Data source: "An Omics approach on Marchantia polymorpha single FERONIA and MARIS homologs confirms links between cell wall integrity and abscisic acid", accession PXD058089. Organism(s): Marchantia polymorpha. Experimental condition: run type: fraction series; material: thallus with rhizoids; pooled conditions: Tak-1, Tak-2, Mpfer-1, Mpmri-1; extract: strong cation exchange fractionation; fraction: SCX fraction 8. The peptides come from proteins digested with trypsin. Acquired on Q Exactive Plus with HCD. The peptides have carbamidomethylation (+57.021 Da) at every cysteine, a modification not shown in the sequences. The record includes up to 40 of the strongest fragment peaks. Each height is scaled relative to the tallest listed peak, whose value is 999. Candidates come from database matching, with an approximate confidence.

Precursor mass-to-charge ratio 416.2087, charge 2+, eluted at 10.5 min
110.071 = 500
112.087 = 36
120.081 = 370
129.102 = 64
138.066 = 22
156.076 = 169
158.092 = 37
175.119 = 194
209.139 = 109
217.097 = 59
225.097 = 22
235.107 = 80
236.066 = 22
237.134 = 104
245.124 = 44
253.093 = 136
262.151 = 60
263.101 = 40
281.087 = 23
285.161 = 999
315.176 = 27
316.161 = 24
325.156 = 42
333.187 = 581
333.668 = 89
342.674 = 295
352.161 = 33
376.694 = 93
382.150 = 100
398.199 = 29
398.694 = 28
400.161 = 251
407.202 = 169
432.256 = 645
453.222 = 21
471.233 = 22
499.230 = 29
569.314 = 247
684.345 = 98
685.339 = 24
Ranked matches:
1. FDHVASR (prob. 99%)
Calculated mass: 830.4035 Da | Precursor error: -0.8 ppm | Intensity explained: 90% | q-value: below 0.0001 | Source protein: Alpha-MPP (MARPO_0028s0022, A0A2R6X9B1) | Protein positions: 503-509 | Organism: Marchantia polymorpha | Measured neutral mass: 830.403 Da
Peak annotations:
110.071 = 500 (imm H)
112.087 = 36 (imm R-17)
120.081 = 370 (imm F)
129.102 = 64 (unknown)
138.066 = 22 (unknown)
156.076 = 169 (unknown)
158.092 = 37 (y(1)-17)
175.119 = 194 (y(1))
209.139 = 109 (HV-28 internal)
217.097 = 59 (unknown)
225.097 = 22 (DH-28 internal)
235.107 = 80 (a(2))
236.066 = 22 (unknown)
237.134 = 104 (HV internal)
245.124 = 44 (y(2)-17)
253.093 = 136 (DH internal)
262.151 = 60 (y(2))
263.101 = 40 (b(2))
281.087 = 23 (unknown)
285.161 = 999 (y(5)(2+))
315.176 = 27 (y(3)-18)
316.161 = 24 (y(3)-17)
325.156 = 42 (unknown)
333.187 = 581 (y(3))
333.668 = 89 (y(6)-18(2+))
342.674 = 295 (y(6)(2+))
352.161 = 33 (DHV internal)
376.694 = 93 (unknown)
382.150 = 100 (b(3)-18)
398.199 = 29 (unknown)
398.694 = 28 (unknown)
400.161 = 251 (b(3))
407.202 = 169 (precursor-18(2+))
432.256 = 645 (y(4))
453.222 = 21 (unknown)
471.233 = 22 (a(4))
499.230 = 29 (b(4))
569.314 = 247 (y(5))
684.345 = 98 (y(6))
685.339 = 24 (unknown)